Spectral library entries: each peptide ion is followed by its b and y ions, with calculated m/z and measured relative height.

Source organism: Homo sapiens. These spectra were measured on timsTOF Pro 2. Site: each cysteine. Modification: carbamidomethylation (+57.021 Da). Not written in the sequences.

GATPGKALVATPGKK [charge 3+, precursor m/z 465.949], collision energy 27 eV
429.282 999 = y4
884.556 675 = y9
301.187 622 = y6 2+
813.519 596 = y8
275.208 589 = y2
398.240 556 = b9 2+
696.404 476 = b8
583.866 450 = y12 2+
530.330 437 = y5
601.367 423 = y6
795.472 397 = b9
634.390 377 = y13 2+
583.320 324 = b7
332.229 291 = y3
700.435 238 = y7
866.509 225 = b10
1012.651 79 = y10

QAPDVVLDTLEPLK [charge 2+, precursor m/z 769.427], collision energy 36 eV
928.535 999 = y8
357.250 692 = y3
1027.603 653 = y9
599.376 600 = y5
815.451 594 = y7
412.183 548 = b4
260.197 483 = y2
200.103 411 = b2
511.251 411 = b5
610.320 379 = b6
1338.751 294 = y12
723.404 281 = b7
1126.672 281 = y10
486.292 268 = y4
1241.699 255 = y11
700.424 131 = y6
838.430 85 = b8
1181.605 72 = b11

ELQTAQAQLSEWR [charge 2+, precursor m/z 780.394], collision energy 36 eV
889.453 999 = y7
577.273 879 = y4
1017.511 732 = y8
1088.548 568 = y9
671.336 551 = b6
690.357 491 = y5
490.241 482 = y3
543.277 465 = b5
243.134 422 = b2
1070.548 396 = b10
472.240 353 = b4
983.516 344 = b9
361.198 319 = y2
742.373 310 = b7
870.432 276 = b8
1317.655 233 = y11
818.416 207 = y6
1189.596 112 = y10
371.193 95 = b3

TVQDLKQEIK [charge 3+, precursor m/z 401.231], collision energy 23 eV
942.489 999 = b8
550.819 731 = y9 2+
501.285 666 = y8 2+
517.298 593 = y4
260.197 577 = y2
389.239 536 = y3
379.742 455 = y6 2+
758.477 447 = y6
873.504 349 = y7
444.209 333 = b4
645.393 268 = y5

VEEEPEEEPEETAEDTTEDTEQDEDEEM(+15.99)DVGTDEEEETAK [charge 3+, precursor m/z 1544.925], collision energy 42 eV
1043.892 999 = y18 2+
713.299 843 = b6
1395.525 656 = y24 2+
971.384 614 = b8
487.203 583 = b4
448.240 510 = y4
1108.464 479 = y10
1280.480 270 = y22 2+
577.283 219 = y5
1326.522 219 = b11
842.341 114 = b7

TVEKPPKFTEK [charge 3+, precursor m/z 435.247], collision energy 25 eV
552.308 999 = y9 2+
846.472 975 = y7
423.740 604 = y7 2+
749.419 434 = y6
487.787 366 = y8 2+
601.843 346 = y10 2+
377.203 341 = y3
555.314 302 = b5
464.269 288 = b8 2+
524.271 268 = y4
276.155 224 = y2
974.567 219 = y8
579.314 210 = b10 2+
927.530 205 = b8
652.366 156 = y5
780.461 58 = b7
458.261 49 = b4

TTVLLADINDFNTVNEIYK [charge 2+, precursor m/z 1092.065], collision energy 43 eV
415.255 999 = b4
666.346 660 = y5
423.260 616 = y3
528.339 553 = b5
1655.791 526 = y14
941.530 508 = b9
599.376 500 = b6
980.505 490 = y8
1203.626 455 = b11
310.176 437 = y2
714.403 437 = b7
827.487 419 = b8
866.462 401 = y7
1242.600 401 = y10
1469.727 375 = y12
1317.668 196 = b12
1356.643 178 = y11
1418.716 178 = b13
1127.573 98 = y9

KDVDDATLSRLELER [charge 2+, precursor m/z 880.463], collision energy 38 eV
573.251 999 = b5
417.246 914 = y3
745.336 914 = b7
858.420 914 = b8
1101.553 830 = b10
1214.638 390 = b11
659.372 169 = y5